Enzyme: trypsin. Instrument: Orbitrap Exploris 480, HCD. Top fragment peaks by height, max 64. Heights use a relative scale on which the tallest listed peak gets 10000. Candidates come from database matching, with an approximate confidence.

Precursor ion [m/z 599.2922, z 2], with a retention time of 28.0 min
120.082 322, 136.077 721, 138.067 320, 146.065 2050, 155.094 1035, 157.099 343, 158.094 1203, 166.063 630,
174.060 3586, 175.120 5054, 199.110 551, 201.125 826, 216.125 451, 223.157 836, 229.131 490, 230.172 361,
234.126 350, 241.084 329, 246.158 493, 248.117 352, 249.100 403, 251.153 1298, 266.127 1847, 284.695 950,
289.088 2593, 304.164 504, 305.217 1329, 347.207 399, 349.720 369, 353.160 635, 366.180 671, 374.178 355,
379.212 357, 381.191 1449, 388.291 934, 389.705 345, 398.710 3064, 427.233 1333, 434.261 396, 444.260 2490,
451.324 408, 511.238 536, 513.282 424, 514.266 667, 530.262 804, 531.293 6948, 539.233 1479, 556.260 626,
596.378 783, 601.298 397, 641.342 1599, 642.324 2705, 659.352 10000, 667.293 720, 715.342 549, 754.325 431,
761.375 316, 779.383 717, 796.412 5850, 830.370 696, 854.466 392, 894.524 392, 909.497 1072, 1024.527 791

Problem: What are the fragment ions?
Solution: y1 = 175.120; y2 = 246.158; y3 = 347.207; y4 = 444.260; y5 = 531.293; y6 = 659.352; y7 = 796.412; y7++ = 398.710; y8 = 909.497; y9 = 1024.527; b1 = 174.060; b2 = 289.088; b4 = 539.233; b5 = 667.293; b6 = 754.325; y1-NH3 = 158.094; y2-NH3 = 229.131; y4-NH3 = 427.233; y5-H2O = 513.282; y5-NH3 = 514.266; y6-H2O = 641.342; y6-NH3 = 642.324; y7-NH3 = 779.383; y7-H2O++ = 389.705; a1 = 146.065; a3 = 374.178; a4 = 511.238; int(PT) = 199.110; int(LH-CO) = 223.157; int(LH) = 251.153; int(HQ) = 266.127; int(HQS) = 353.160; int(DLH) = 366.180; int(LHQ) = 379.212

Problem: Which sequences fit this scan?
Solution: (+42.01)-MDLHQSPTAR (prob. 99%)

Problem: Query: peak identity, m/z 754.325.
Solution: For m/z 754.325, the assignment is b6: the first 6 residues (MDLHQS), charge 1+.